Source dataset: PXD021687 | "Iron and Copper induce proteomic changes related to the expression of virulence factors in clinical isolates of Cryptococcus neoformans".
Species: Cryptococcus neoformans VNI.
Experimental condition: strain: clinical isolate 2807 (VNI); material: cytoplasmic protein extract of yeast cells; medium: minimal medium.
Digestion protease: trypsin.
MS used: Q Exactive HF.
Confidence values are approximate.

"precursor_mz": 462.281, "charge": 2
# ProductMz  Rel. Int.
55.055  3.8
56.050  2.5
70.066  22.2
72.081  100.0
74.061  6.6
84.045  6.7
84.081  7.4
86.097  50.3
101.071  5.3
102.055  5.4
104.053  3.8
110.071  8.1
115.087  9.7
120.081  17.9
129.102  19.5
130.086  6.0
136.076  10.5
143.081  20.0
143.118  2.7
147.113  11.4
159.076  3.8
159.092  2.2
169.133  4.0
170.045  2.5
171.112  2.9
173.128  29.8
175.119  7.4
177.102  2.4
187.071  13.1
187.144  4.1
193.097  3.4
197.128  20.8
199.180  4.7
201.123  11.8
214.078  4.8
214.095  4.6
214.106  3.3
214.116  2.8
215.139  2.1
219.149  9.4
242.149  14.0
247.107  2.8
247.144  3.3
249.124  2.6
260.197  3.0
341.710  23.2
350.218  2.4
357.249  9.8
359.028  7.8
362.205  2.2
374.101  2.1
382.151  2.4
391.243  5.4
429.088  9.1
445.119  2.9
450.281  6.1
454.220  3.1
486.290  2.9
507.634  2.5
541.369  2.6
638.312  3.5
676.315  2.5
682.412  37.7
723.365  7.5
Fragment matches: y1 147.113; y2 260.197; y3 357.249; y4 486.290; y6 682.412; y6²⁺ 341.710; y7²⁺ 391.243; b2 143.081; b3 242.149; y1-H2O 129.102; y1-NH3 130.086; a2 115.087; AV-CO internal 143.118; VP-CO internal 169.133; AV internal 171.112; VP internal 197.128; imm(P) 70.066; imm(V) 72.081; imm(E-H2O) 84.045; imm(K-NH3) 84.081; imm(L/I) 86.097; imm(E) 102.055
Proposed peptide: AAVPVEPLK (prob. 99%)
Elemental formula: C43H74N10O12 | Theoretical neutral mass: 922.5488 Da | Share of listed intensity explained: 62% | Bond coverage: 6 of 8 | Source protein: Insulysin (CNAG_07805, J9VJB1) | Measured neutral mass: 922.547 Da | Order not fixed by the main ion series: P4-V5